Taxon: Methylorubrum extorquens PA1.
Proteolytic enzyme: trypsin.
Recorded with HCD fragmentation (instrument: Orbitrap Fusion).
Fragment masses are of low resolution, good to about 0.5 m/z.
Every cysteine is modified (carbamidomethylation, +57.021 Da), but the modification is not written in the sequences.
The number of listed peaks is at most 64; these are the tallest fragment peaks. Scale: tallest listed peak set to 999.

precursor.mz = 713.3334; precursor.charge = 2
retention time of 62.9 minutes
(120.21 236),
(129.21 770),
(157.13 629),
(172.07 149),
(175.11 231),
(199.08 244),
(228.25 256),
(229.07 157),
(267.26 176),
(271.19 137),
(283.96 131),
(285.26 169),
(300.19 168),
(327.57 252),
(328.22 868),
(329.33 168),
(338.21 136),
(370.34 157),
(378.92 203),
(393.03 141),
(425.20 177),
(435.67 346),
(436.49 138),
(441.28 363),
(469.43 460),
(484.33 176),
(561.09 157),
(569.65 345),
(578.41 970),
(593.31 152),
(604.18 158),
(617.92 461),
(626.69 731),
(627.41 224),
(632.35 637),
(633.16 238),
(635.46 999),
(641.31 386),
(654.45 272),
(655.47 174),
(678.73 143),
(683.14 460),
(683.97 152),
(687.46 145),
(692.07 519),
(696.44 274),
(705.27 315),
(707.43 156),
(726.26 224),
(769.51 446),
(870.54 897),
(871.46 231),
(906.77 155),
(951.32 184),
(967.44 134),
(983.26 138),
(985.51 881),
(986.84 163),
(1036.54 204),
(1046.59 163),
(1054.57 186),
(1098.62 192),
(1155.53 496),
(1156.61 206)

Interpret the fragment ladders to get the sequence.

Precursor m/z = 713.3334, charge = 2+, neutral mass = 1424.652 Da.

For the y series, read from the C-terminus and start from water plus a proton (19.018):
y1 175.11: +156.09 = R
y2 338.21: +163.10 = Y
y3 469.43: +131.22 = M
y4 632.35: +162.92 = Y
y5 769.51: +137.16 = H
y6 870.54: +101.03 = T
y7 985.51: +114.97 = D
y8 1098.62: +113.11 = L/I
y9 1155.53: +56.91 = G
From: last y ion; to: whole peptide (MH+); difference: 270.13 = a gap that may be N + R (this step gives no order)

Stepping through the b ions from the N-terminus, beginning from a proton (1.007):
b 157.13: +156.12 = a gap that may be R, or G + V (this step gives no order)
b 271.19: +114.06 = N
b 328.22: +57.03 = G
b 441.28: +113.06 = L/I

Together the steps give [156.12 Da]NGLDTHYMYR, with each open stretch written as its mass. Mass does not tell L from I, so L stands for either.

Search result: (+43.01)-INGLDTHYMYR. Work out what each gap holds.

- (+43.01)-I: calculated 156.090, observed 156.12
Peptide mass: 1424.651 Da (calculated).

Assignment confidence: 90%
Marked peaks:
y1: 175.11
y2: 338.21
y3: 469.43
y4: 632.35
y5: 769.51
y6: 870.54
y6++: 435.67
y7: 985.51
y8: 1098.62
y9: 1155.53
y9++: 578.41
y10++: 635.46
b1: 157.13
b2: 271.19
b3: 328.22
b4: 441.28
y7-H2O: 967.44
a1: 129.21
a3: 300.19
y4 M+1: 633.16
y6 M+1: 871.46
y9 M+1: 1156.61